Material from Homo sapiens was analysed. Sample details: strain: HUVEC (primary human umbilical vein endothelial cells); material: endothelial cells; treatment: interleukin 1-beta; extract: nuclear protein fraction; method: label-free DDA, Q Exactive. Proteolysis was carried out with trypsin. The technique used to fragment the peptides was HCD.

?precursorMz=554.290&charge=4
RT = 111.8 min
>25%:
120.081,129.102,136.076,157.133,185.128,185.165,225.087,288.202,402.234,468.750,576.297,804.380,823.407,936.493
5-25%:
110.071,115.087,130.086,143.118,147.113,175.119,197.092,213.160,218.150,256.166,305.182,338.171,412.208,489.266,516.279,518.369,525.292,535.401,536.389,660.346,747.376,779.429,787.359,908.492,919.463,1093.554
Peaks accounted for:
129.10: y1-H2O
130.09: y1-NH3
136.08: immonium Y
147.11: y1
218.15: y2
256.17: internal LAA
305.18: y3
402.23: y4
489.27: y5
576.30: y6
787.36: y9-NH3
804.38: y9
Best candidate: [Acetyl]-M[Oxidation]RYVASYLLAALGGNSSPSAK, 0.90
Calculated mass: 2213.1151 Da
Backbone bonds with an ion: 7 of 20
From protein: Large ribosomal subunit protein P2 (RPLP2, P05387)
Location: 1-21
Taxon: Homo sapiens
Order taken from the database: M1-L12, G13-N15